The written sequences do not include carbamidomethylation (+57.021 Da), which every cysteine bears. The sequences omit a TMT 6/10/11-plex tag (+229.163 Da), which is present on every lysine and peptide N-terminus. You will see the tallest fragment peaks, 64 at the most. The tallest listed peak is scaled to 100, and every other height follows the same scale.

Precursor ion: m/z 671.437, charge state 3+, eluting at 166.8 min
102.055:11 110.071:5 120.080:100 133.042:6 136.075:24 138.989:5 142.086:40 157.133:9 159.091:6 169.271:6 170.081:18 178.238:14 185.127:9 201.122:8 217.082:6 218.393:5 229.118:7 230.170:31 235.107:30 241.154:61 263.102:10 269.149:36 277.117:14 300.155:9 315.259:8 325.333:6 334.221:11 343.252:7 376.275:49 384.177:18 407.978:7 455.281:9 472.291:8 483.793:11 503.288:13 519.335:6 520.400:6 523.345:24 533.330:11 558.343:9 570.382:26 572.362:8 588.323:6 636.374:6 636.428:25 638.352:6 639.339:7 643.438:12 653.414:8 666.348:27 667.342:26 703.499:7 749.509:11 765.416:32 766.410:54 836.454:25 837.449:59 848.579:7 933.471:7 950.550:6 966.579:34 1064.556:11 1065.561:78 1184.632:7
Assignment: VLQPLEGVVVIIFK (confidence 0.99)
Modified residues: only the fixed ones; Formula: C92[13C]8H168N18[15N]2O22; Share of listed intensity explained: 28%; Cleavages seen: 7 of 13; Protein: CD166 antigen (ALCAM, A0ABI7X3W5); Protein positions: 176-189; Species: Felis catus; Observed mass: 2011.289 Da; Order not shown by the fragments: V1-Q3, P4-G7
Peak identities:
102.055 E immonium
120.080 F immonium
230.170 tag ion
300.155 internal-LEG
376.275 y1
523.345 y2
570.382 b3
636.428 y3
749.509 y4
848.579 y5
966.579 b7

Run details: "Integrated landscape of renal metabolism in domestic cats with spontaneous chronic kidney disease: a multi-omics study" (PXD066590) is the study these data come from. Biological source: Felis catus. Experimental condition: material: kidney cortex. Cleavage enzyme: trypsin. Data acquired on Orbitrap Fusion Lumos.